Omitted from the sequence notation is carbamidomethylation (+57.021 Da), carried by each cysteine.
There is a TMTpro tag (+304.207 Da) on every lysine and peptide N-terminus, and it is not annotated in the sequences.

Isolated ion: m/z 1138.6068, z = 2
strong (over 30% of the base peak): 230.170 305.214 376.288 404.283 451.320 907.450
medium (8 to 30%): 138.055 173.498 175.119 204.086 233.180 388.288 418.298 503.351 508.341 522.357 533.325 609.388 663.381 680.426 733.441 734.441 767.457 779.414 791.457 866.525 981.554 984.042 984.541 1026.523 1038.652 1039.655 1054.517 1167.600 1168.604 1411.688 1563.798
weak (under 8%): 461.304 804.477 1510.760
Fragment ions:
| m/z | ion |
|---|---|
| 451.320 | y1 +K |
| 522.357 | y2 +A |
| 609.388 | y3 +S |
| 680.426 | y4 +A |
| 767.457 | y5 +S |
| 866.525 | y6 +V |
| 981.554 | y7 +D |
| 404.283 | b1 +V |
| 503.351 | b2 +V |
| 663.381 | b3 +C |
| 907.450 | b5 +ED |
| 1054.517 | b6 +F |
| 1167.600 | b7 +L |
| 376.288 | a1 |
| 1026.523 | a6 |
| 305.214 | cleaved tag |
| 1168.604 | b7 M+1 |
Call: VVCEDFLQDVSASAK
Match confidence: confident
Modifications: only the fixed ones; Monoisotopic mass: 2275.2015 Da; Precursor mass error: -1.1 ppm; Intensity explained: 59%; Protein match: Poly [ADP-ribose] polymerase 1 (Parp1, P27008); Location: 454-468

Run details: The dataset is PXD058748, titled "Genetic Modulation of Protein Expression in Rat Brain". The sample derives from Rattus norvegicus. Sample conditions: material: whole brain. The digestion used trypsin. Data were collected with HCD fragmentation on Orbitrap Fusion.